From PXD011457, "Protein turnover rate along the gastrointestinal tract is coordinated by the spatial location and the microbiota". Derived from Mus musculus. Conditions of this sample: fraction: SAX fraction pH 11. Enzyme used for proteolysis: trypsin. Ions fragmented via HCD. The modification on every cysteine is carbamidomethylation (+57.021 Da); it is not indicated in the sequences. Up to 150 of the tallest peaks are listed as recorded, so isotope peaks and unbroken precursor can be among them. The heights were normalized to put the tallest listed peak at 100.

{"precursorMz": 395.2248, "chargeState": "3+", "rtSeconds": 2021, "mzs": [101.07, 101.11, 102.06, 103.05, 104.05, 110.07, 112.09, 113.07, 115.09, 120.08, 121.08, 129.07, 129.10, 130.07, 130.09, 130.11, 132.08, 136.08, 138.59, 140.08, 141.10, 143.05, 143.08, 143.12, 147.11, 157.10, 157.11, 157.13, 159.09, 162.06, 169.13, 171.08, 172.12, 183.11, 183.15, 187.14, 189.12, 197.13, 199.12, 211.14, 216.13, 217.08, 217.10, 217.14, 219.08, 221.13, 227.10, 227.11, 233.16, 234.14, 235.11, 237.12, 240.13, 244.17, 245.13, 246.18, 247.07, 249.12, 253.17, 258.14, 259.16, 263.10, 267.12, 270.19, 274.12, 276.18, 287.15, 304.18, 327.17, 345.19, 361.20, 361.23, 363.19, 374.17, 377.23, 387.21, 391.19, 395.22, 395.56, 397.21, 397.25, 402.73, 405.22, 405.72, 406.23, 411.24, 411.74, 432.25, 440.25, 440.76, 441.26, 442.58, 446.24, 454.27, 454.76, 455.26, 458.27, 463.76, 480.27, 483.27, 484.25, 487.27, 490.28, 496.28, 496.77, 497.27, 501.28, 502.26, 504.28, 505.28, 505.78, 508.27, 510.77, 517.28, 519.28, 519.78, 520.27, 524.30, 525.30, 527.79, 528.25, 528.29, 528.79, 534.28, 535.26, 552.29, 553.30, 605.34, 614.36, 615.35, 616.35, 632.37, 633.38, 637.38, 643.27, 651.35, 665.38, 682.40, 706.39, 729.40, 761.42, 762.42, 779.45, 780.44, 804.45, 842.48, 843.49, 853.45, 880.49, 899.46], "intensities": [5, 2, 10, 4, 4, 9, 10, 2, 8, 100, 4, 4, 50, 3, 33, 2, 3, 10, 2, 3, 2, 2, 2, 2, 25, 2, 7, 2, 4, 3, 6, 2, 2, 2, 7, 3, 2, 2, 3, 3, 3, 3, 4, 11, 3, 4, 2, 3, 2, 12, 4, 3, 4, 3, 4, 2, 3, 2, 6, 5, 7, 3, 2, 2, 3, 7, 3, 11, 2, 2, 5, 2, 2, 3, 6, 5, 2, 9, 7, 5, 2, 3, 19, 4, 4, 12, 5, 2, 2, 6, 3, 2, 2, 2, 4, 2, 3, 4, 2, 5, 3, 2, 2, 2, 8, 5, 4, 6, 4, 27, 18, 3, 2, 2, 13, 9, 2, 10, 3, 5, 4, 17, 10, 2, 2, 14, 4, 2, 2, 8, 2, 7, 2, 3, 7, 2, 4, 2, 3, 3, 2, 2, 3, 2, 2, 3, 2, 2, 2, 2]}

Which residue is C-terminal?
Lysine (K)

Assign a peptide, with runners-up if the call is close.
* RFTFIRSEK (99%)

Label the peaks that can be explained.
147.11: y1; 363.19: y3; 519.28: y4; 632.37: y5; 779.45: y6; 880.49: y7; 304.18: b2; 405.22: b3; 552.29: b4; 665.38: b5; 411.24: b6++; 454.76: b7++; 129.10: y1-H2O; 130.09: y1-NH3; 258.14: y2-H2O; 501.28: y4-H2O; 502.26: y4-NH3; 614.36: y5-H2O; 615.35: y5-NH3; 762.42: y6-NH3; 505.28: y8-H2O++; 287.15: b2-NH3; 387.21: b3-H2O; 534.28: b4-H2O; 535.26: b4-NH3; 804.45: b6-NH3; 402.73: b6-NH3++; 446.24: b7-NH3++; 510.77: b8-NH3++; 276.18: a2; 377.23: a3; 524.30: a4; 637.38: a5; 395.22: prec+++; 217.08: internal SE; 221.13: internal FT-CO; 249.12: internal FT; 270.19: internal IR; 101.11: immonium K; 102.06: immonium E; 112.09: immonium R-NH3; 120.08: immonium F; 121.08: immonium F M+1; 130.11: y1-H2O M+1; 395.56: prec+++ M+1; 406.23: b3 M+1; 411.74: b6++ M+1; 455.26: b7++ M+1; 505.78: y8-H2O++ M+1; 525.30: a4 M+1; 553.30: b4 M+1; 616.35: y5-NH3 M+1; 633.38: y5 M+1

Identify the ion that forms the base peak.
The ion immonium F gives the peak at m/z 120.08; it corresponds to the immonium ion of phenylalanine.